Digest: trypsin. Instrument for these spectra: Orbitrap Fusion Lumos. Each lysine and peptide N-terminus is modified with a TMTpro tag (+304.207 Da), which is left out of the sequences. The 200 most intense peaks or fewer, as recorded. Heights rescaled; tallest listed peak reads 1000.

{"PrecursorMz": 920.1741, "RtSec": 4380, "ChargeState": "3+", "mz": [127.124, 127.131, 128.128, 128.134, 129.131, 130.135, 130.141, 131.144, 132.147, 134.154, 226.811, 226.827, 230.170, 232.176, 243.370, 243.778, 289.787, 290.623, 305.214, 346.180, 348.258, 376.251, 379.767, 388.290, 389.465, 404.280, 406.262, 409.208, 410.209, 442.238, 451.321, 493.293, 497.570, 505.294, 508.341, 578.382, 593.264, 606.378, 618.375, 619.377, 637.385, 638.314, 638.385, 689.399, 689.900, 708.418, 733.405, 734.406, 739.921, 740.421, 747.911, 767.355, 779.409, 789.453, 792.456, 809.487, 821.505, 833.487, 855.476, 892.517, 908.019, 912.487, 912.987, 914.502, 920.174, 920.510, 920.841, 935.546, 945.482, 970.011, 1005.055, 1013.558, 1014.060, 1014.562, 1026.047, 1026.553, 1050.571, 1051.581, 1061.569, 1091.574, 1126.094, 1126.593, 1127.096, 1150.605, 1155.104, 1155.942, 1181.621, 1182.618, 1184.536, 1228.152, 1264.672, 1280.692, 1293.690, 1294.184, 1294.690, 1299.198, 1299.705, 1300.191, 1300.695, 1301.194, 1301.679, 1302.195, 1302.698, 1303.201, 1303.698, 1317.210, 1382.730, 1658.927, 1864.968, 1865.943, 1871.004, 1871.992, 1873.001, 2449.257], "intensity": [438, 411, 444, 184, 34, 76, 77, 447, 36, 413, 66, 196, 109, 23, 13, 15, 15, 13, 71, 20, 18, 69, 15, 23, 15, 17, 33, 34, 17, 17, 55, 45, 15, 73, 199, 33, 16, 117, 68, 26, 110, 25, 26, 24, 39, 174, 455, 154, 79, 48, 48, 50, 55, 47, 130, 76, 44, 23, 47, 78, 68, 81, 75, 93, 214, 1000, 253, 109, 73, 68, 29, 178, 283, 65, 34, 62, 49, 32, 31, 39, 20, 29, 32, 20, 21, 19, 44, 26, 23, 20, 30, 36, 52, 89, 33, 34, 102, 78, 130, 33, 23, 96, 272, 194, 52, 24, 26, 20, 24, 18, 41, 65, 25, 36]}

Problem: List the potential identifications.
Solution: AELDPDKTVMDNLAEGK (99%)

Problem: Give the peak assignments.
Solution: 451.321: y1, 508.341: y2, 637.385: y3, 708.418: y4, 821.505: y5, 935.546: y6, 1050.571: y7, 1181.621: y8, 1280.692: y9, 1013.558: y13^2+, 376.251: b1, 505.294: b2, 618.375: b3, 733.405: b4, 945.482: b6, 689.399: b7^2+, 739.921: b8^2+, 789.453: b9^2+, 912.487: b11^2+, 1026.047: b13^2+, 1061.569: b14^2+, 1126.094: b15^2+, 1005.055: y13-NH3^2+, 348.258: a1, 914.502: p-NH3^3+, 920.174: p^3+, 305.214: intact tag, 127.124: tag reporter, 127.131: tag reporter, 128.128: tag reporter, 128.134: tag reporter, 129.131: tag reporter, 130.135: tag reporter, 130.141: tag reporter, 131.144: tag reporter, 132.147: tag reporter, 134.154: tag reporter, 619.377: b3 13C, 638.385: y3 13C, 689.900: b7^2+ 13C, 734.406: b4 13C, 740.421: b8^2+ 13C, 912.987: b11^2+ 13C, 1014.060: y13^2+ 13C, 1014.562: y13^2+ 13C2, 1026.553: b13^2+ 13C, 1051.581: y7 13C, 1126.593: b15^2+ 13C, 1127.096: b15^2+ 13C2, 1182.618: y8 13C

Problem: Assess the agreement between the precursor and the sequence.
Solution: -1.3 ppm, based on a calculated m/z of 920.1753.